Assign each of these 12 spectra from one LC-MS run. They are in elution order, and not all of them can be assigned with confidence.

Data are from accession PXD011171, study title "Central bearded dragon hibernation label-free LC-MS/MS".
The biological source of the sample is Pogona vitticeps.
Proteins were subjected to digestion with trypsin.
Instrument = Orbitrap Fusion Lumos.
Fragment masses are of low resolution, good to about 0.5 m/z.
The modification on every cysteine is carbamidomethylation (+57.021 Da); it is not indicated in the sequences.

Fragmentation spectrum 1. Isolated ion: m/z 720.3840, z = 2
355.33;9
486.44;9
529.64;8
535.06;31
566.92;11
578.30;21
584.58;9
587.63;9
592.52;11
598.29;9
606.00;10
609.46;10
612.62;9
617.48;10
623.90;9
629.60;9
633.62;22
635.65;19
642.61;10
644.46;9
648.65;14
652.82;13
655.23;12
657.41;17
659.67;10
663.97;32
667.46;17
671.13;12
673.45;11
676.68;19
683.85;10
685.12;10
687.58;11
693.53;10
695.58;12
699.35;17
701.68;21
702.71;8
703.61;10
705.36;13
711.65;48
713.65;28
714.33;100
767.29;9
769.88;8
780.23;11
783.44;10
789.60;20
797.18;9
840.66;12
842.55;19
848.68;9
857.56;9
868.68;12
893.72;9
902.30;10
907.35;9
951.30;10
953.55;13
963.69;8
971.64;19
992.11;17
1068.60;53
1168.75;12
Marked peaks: 486.44 y9(2+), 535.06 y10(2+), 598.29 b6, 657.41 y6, 663.97 y13(2+), 711.65 precursor-H2O(2+), 714.33 y7, 783.44 b8, 842.55 y8, 953.55 b10, 971.64 y9, 1068.60 y10
Candidates, best first: {"IGNSPEKGGITNPR": "99%"}
Taxon: Pogona vitticeps; Residues whose order the peaks leave open: G2-S4, G9-I10, T11-R14

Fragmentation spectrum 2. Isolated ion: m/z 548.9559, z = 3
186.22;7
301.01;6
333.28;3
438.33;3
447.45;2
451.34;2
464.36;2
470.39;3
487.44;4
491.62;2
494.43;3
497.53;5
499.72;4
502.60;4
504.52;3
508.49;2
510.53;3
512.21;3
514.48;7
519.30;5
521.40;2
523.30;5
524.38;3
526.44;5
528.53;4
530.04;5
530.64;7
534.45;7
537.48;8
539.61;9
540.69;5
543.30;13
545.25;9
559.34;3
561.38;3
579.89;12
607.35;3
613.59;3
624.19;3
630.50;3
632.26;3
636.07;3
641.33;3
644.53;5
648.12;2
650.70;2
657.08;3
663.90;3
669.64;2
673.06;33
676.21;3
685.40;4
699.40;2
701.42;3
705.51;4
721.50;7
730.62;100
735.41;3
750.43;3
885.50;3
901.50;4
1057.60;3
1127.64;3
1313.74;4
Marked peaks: 186.22 b2, 333.28 y3, 514.48 b10(2+), 519.30 y5, 543.30 precursor-H2O(3+), 579.89 y11(2+), 607.35 b12(2+), 644.53 y12(2+), 657.08 b13(2+), 673.06 y13(2+), 685.40 b14(2+), 705.51 y7, 730.62 y14(2+), 901.50 y9, 1057.60 y10
Candidates, best first: {"GKDGETRPVSVSVGEK": "99%"}
Taxon: Pogona vitticeps; Residues whose order the peaks leave open: G1-K2, P8-V9, E15-K16

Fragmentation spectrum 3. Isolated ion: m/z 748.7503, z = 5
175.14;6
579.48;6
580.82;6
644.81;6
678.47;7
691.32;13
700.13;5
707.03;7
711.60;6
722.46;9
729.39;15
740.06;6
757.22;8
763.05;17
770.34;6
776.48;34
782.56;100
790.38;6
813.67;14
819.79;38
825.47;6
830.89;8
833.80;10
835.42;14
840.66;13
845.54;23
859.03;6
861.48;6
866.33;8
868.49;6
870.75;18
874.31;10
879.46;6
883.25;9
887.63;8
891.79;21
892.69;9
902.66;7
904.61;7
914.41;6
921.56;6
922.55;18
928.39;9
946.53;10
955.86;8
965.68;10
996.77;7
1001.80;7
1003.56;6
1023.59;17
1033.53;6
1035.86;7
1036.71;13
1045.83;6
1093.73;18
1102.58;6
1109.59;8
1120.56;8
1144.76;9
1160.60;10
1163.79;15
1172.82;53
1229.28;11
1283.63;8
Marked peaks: 579.48 y5, 580.82 y11(2+), 644.81 y12(2+), 691.32 y18(3+), 729.39 y19(3+), 819.79 y22(3+), 835.42 y8 or b17(2+), 874.31 y23(3+), 891.79 y16(2+), 922.55 y9, 946.53 y25(3+), 1023.59 y10, 1033.53 b11, 1045.83 y28(3+), 1093.73 y19(2+), 1120.56 b12, 1160.60 y11, 1163.79 y21-H2O(2+), 1172.82 y21(2+), 1229.28 y22(2+), 1283.63 b13
Candidates, best first: {"SSSTGGEKLGESYIGTDCEDIHQKHTSGAQSGIFR": "99%"}
Taxon: Pogona vitticeps; Residues whose order the peaks leave open: S1-E7, K8-G10, G15-T16, C18-E19, D20-Q23, S27-Q30, S31-R35

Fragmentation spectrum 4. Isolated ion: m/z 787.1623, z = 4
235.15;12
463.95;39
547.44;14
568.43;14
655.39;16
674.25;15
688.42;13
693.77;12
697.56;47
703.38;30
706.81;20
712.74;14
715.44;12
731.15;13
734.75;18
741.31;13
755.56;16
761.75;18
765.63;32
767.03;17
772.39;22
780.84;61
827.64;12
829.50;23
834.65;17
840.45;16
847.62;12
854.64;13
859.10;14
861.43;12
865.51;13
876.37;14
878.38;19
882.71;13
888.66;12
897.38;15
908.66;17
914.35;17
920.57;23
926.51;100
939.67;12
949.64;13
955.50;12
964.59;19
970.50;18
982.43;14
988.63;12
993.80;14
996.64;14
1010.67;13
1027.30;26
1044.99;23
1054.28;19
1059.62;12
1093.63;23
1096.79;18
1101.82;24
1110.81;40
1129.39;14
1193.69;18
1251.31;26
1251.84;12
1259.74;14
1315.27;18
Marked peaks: 235.15 b4(2+), 463.95 y10(2+), 547.44 b10(2+), 568.43 b5, 715.44 y7, 772.39 y8, 829.50 y9, 926.51 y10, 982.43 b19(2+), 1010.67 b20(2+), 1027.30 y22(2+), 1054.28 b21(2+), 1093.63 b10, 1101.82 b22-H2O(2+), 1110.81 b22(2+), 1259.74 a12
Candidates, best first: {"NRPTVPPPPHPPAPHLAGEGSLPGGPPSTASR": "90%"}
Taxon: Pogona vitticeps; Residues whose order the peaks leave open: N1-T4, P6-H10, P11-E19, P26-R32

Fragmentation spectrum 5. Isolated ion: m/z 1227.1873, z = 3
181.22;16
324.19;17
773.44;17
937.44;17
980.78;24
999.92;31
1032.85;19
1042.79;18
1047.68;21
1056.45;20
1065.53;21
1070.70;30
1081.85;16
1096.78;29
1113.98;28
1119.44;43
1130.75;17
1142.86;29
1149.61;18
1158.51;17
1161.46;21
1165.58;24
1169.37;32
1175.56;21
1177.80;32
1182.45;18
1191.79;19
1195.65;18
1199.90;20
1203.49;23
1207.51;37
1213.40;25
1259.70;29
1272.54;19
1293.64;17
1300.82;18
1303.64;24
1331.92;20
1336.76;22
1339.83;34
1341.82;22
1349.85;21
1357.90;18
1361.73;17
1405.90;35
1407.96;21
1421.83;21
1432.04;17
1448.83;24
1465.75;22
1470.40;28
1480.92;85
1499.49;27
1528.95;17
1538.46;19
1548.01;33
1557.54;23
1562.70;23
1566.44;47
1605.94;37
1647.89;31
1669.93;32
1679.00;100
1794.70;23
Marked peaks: 324.19 b2, 1056.45 b10-H2O, 1119.44 y31(3+), 1165.58 y9, 1175.56 y20(2+), 1259.70 b12 or y22-NH3(2+), 1303.64 y23(2+), 1339.83 b25(2+), 1432.04 y26(2+), 1465.75 y11, 1480.92 y27(2+), 1557.54 b15, 1566.44 y29(2+), 1669.93 y31-H2O(2+), 1679.00 y31(2+), 1794.70 y15
Candidates, best first: {"YCPQGNPGEAANAARNVDGNSAHYYYYEEGVDQ": "90%"}
Taxon: Pogona vitticeps; Residues whose order the peaks leave open: Y1-C2, P3-Q4, G5-N6, G8-A10, A11-A13, A14-R15, N16-D18, G19-A22, H23-Y24, Y26-Q33

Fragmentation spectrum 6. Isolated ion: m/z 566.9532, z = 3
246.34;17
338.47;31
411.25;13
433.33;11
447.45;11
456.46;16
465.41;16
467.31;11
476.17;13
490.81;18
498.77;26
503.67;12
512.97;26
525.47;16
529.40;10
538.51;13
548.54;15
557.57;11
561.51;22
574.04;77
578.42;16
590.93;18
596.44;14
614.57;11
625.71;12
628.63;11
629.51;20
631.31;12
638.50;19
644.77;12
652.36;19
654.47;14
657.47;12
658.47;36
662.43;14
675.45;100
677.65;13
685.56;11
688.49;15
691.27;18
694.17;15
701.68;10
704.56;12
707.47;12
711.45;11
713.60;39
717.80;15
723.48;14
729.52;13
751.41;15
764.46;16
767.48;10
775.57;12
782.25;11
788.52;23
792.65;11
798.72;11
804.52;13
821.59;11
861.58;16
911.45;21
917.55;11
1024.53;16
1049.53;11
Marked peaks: 338.47 y6(2+), 411.25 b3, 456.46 b7(2+), 465.41 y4, 512.97 b8(2+), 561.51 b9(2+), 578.42 y5, 596.44 b5, 658.47 y6-NH3, 675.45 y6, 713.60 y12(2+), 764.46 b6-H2O, 788.52 y7, 911.45 b7, 917.55 y8, 1024.53 b8
Candidates, best first: {"CLHGKWELPLCTGK": "99%"}
Taxon: Pogona vitticeps; Residues whose order the peaks leave open: C1-L2, G4-K5, C11-K14

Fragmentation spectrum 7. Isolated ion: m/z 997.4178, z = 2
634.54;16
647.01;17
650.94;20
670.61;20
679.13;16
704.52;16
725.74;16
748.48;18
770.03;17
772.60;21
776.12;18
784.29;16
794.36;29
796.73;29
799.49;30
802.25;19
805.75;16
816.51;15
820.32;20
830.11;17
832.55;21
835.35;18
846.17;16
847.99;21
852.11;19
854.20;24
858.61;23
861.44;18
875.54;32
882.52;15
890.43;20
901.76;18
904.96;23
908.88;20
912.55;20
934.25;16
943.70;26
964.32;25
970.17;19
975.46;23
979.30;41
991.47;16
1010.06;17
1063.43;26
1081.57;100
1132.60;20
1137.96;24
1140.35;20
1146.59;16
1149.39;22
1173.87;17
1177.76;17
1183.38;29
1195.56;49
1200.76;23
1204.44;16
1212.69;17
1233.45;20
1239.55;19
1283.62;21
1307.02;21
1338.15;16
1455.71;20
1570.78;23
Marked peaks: 799.49 b6, 1081.57 y9, 1195.56 y10, 1455.71 y12, 1570.78 y13
Candidates, best first: {"M(ox)LYDMENPPSEEYFGR": "75%", "MLYDM(ox)ENPPSEEYFGR": "15%"}
The fragments leave the site open.
Taxon: Pogona vitticeps

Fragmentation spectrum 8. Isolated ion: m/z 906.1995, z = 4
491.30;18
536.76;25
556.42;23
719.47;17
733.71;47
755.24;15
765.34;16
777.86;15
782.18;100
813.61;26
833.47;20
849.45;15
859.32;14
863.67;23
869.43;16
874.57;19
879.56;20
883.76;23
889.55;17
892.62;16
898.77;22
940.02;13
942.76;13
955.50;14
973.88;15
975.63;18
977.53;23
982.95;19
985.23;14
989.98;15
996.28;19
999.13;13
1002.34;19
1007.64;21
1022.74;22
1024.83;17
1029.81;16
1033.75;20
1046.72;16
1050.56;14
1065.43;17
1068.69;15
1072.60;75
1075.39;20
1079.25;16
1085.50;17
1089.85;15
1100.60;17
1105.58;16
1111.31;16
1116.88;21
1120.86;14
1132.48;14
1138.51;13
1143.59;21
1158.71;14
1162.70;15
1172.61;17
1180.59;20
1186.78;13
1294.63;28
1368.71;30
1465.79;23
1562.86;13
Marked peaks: 536.76 y11(2+), 556.42 y6, 719.47 y7, 733.71 y15(2+), 777.86 b13(2+), 782.18 y16(2+), 813.61 b14(2+), 833.47 y8, 863.67 y17(2+), 892.62 b16(2+), 940.02 b17-H2O(2+), 975.63 y10, 999.13 y20(2+), 1072.60 y11, 1079.25 b19(2+), 1143.59 y12, 1180.59 b10, 1294.63 b11, 1368.71 y14, 1465.79 y15, 1562.86 y16
Candidates, best first: {"TDTVYRSPIM(ox)NPYAASLYPPPQAPAANYPAAAAR": "90%"}
Taxon: Pogona vitticeps; Residues whose order the peaks leave open: T1-M10, P12-Y13, A15-S16, P21-Q22, P29-R34

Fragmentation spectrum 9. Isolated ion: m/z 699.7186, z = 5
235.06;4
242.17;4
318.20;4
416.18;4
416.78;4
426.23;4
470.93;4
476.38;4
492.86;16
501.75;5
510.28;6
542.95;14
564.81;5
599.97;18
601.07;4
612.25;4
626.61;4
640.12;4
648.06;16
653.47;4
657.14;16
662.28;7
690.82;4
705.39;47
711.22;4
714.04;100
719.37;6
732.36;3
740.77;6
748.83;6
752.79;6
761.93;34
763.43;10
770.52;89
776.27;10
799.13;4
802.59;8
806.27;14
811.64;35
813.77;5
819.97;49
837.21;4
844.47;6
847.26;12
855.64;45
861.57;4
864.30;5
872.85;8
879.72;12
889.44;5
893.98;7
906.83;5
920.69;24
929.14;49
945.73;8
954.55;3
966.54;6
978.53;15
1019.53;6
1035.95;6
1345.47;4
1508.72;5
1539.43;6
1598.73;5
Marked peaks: 242.17 b2, 318.20 y2-NH3, 416.18 b8(2+), 501.75 b10(2+), 542.95 y8(2+), 599.97 y9(2+), 657.14 y10(2+), 714.04 y11(2+), 770.52 b14(2+) or y12(2+), 819.97 b15(2+), 855.64 y14(2+), 929.14 y15(2+) or b17(2+), 945.73 b9, 978.53 y16(2+) or b18(2+), 1035.95 y17(2+)
Candidates, best first: {"IKASEGMNNGCDFDVFAVINNNTPEEHRCR": "90%"}
Taxon: Pogona vitticeps; Residues whose order the peaks leave open: I1-K2, A3-N8, C11-F13, D14-V15, A17-I19, T23-R30

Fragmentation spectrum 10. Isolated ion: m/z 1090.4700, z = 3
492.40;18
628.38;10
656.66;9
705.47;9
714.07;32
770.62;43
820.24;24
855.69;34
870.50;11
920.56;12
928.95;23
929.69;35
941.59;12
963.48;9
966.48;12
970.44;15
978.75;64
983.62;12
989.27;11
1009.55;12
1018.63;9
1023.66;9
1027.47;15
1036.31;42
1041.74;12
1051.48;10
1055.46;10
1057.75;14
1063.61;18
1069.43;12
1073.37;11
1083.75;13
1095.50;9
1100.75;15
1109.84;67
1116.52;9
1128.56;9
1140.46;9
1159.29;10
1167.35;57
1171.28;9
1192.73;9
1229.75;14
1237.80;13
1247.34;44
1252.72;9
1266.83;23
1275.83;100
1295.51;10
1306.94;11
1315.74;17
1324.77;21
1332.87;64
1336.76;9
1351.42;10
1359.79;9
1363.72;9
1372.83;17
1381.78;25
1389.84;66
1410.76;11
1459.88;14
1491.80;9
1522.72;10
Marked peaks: 492.40 y7(2+) or b5, 628.38 y4, 714.07 y11(2+), 770.62 y12(2+), 855.69 y14(2+), 928.95 y15(2+), 966.48 y7-NH3, 978.75 y16(2+), 983.62 y7, 1036.31 y17(2+) or b19(2+), 1109.84 y18(2+), 1167.35 y19(2+), 1192.73 b22(2+), 1247.34 y20(2+), 1275.83 y21(2+), 1295.51 y10-NH3, 1332.87 y22(2+), 1389.84 y23(2+), 1491.80 y25(2+), 1522.72 y12-NH3
Candidates, best first: {"ASEGM(ox)NNGCDFDVFAVINNNTPEEHRCR": "90%"}
Taxon: Pogona vitticeps; Residues whose order the peaks leave open: A1-E3, G4-M5, F11-D12, A15-V16, N18-T21, H25-R28

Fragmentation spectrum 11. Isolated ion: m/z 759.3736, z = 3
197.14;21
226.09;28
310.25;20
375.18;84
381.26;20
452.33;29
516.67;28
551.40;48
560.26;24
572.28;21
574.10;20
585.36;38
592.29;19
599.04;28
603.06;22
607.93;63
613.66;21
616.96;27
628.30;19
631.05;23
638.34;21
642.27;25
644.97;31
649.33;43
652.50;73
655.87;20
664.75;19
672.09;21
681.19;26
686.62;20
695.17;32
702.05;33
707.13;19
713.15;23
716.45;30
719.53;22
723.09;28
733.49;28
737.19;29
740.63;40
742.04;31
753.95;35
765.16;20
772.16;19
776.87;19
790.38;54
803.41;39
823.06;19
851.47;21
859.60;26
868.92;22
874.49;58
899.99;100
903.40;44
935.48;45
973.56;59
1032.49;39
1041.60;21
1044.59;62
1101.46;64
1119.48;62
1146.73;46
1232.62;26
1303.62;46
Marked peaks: 197.14 b2-NH3, 375.18 y3, 452.33 b8(2+), 516.67 b9(2+), 551.40 b10-H2O(2+), 560.26 b10(2+), 585.36 y5, 607.93 b11-H2O(2+), 616.96 b11(2+), 652.50 b12(2+), 702.05 b13(2+), 716.45 y6, 790.38 b7, 803.41 y7, 859.60 y16(2+), 874.49 y8, 903.40 b8, 973.56 y9, 1032.49 b9, 1044.59 y10, 1119.48 b10, 1232.62 b11, 1303.62 b12
Candidates, best first: {"RGTDECAIESIAVASMPIPKM": "99%"}
Taxon: Pogona vitticeps; Residues whose order the peaks leave open: R1-E5, C6-A7, P17-I18, P19-M21

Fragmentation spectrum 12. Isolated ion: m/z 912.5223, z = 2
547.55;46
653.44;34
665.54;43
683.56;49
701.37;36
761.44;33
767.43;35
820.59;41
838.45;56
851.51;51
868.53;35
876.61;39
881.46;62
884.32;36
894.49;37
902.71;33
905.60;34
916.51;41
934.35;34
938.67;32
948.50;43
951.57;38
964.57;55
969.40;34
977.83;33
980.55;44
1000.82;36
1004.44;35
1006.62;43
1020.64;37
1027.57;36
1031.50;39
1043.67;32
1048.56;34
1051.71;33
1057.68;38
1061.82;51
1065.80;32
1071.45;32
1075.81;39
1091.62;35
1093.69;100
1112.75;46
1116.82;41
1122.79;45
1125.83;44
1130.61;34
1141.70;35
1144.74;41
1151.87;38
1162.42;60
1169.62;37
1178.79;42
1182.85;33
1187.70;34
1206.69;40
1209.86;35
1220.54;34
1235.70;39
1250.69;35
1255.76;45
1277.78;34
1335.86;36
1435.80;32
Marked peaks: 683.56 b6, 851.51 b8, 964.57 b9, 1093.69 b10, 1141.70 y10, 1206.69 b11, 1335.86 b12
Candidates, best first: {"ILQKTVPALELELDLE": "90%"}
Taxon: Pogona vitticeps; Residues whose order the peaks leave open: I1-V6, P7-A8, L13-E16